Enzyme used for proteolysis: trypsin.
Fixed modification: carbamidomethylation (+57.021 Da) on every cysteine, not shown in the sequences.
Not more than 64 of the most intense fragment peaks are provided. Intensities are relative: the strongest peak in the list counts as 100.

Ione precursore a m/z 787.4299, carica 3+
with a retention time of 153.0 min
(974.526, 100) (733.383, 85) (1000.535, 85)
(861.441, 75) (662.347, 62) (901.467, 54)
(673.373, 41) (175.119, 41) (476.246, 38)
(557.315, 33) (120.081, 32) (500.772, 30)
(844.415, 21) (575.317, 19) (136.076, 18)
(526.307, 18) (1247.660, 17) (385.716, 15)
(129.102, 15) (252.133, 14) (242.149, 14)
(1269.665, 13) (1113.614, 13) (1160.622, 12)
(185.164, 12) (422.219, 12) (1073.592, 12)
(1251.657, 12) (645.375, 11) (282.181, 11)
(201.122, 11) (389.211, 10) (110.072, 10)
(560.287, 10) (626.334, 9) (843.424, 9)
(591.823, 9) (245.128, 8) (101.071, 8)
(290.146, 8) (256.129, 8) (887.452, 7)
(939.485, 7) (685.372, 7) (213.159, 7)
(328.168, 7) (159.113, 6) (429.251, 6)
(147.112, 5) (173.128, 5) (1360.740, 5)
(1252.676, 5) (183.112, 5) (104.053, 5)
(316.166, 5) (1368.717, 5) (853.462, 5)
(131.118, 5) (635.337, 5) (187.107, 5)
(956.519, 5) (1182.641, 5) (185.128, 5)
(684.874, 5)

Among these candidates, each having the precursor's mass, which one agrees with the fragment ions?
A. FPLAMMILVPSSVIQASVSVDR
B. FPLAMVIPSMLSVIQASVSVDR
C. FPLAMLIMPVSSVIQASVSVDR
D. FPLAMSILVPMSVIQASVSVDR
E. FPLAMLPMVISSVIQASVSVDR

Result: E, FPLAMLPMVISSVIQASVSVDR. Matched b and y ion counts: 16 for A, 15 for B, 17 for C, 14 for D and 20 for E.

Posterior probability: 98%
Matched peaks:
ion	m/z
y1	175.119
y2	290.146
y3	389.211
y4	476.246
y5	575.317
y6	662.347
y7	733.383
y8	861.441
y9	974.526
y10	1073.592
y11	1160.622
y12	1247.660
y13	1360.740
b2	245.128
b4	429.251
b5	560.287
b6	673.373
b8	901.467
b9	1000.535
b10	1113.614
y8-H2O	843.424
y8-NH3	844.415
y8-H2O++	422.219
y9-H2O	956.519
b11-H2O	1182.641
b12-H2O	1269.665
a6	645.375
internal-SV-CO	159.113
internal-IS-CO	173.128
internal-IS-H2O	183.112
internal-LA	185.128
internal-VI-CO	185.164
internal-SV	187.107
internal-IS	201.122
internal-VI	213.159
internal-IQ	242.149
internal-PLA	282.181
internal-LAM	316.166
internal-PMV	328.168
internal-PLAML	526.307
Imm-Q	101.071
Imm-M	104.053
Imm-F	120.081